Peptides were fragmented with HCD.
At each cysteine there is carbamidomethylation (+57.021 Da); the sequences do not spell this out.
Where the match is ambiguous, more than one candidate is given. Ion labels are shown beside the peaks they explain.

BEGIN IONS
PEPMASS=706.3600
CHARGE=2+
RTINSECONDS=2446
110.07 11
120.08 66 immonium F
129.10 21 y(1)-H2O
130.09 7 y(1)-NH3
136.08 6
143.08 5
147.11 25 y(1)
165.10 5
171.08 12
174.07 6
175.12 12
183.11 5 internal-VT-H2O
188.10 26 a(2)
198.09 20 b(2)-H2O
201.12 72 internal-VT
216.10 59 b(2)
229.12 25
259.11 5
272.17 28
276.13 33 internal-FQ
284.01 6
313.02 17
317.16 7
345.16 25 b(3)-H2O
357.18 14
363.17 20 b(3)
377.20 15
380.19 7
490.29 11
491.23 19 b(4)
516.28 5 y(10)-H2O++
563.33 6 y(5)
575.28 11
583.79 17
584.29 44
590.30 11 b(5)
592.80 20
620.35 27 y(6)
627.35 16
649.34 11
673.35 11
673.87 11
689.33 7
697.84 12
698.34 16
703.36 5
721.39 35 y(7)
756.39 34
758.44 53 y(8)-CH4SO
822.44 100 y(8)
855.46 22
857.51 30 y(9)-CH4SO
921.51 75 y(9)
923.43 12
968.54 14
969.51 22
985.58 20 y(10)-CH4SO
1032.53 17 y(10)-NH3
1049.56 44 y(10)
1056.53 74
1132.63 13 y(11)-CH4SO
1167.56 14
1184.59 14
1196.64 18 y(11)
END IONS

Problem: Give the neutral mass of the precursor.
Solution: That works out to 1410.705 Da: (m/z − 1.00728) × 2.

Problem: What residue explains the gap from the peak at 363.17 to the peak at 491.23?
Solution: It works out to 128.06, which fits glutamine (Q) (residue mass 128.06).

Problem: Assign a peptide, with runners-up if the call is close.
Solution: NTFQVTTGGM[Oxidation]VLK
Confidence: 90%

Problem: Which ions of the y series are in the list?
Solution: y1, y5, y6, y7, y8, y9, y10 and y11.

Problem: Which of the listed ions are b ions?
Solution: b2, b3, b4 and b5.